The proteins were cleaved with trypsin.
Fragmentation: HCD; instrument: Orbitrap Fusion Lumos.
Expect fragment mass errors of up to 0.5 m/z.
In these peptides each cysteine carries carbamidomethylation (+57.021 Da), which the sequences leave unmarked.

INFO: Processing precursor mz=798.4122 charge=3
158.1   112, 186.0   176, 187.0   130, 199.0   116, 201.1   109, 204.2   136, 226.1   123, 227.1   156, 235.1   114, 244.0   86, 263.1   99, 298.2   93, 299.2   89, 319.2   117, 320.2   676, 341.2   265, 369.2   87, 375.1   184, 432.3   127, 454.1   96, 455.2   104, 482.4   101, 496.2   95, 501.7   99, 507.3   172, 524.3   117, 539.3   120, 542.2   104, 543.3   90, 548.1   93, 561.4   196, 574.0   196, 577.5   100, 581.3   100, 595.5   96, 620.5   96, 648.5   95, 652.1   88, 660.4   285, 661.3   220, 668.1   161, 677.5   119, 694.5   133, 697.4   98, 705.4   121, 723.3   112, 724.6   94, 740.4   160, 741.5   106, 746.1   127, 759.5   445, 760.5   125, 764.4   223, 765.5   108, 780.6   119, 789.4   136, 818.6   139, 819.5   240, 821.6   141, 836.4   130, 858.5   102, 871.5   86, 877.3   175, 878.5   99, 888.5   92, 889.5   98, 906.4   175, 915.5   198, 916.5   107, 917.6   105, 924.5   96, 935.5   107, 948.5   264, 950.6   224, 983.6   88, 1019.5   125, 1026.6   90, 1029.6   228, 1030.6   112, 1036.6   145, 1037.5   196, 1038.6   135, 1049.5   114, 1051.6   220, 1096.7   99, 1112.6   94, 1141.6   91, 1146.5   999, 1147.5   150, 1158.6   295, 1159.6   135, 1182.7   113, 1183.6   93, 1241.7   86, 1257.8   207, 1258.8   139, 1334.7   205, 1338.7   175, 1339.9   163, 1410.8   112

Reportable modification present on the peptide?
No modifications to list.

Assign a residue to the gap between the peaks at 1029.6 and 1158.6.
The difference is 129.0, which corresponds to glutamate (E), residue mass 129.0.

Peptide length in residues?
23 residues in total.

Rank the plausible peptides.
NSPQDPTPSLVVENGVVVELDGK
P(correct): 0.99

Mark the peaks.
204.2,y2
319.2,y3
320.2,b6++
432.3,y4
524.3,b5-H2O
542.2,b5
561.4,y5
660.4,y6
723.3,b7-NH3
740.4,b7
759.5,y7
760.5,y7 M+1
858.5,y8
906.4,b9-H2O
915.5,y9
916.5,y9 M+1
924.5,b9
1019.5,b10-H2O
1029.6,y10
1030.6,y10 M+1
1037.5,b10
1038.6,b10 M+1
1096.7,y21++
1158.6,y11
1159.6,y11 M+1

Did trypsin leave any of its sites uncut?
The peptide contains none.

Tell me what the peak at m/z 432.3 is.
m/z 432.3 represents y4, namely the last 4 residues (LDGK), charge 1+.

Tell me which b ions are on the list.
b5, b6, b7, b9 and b10.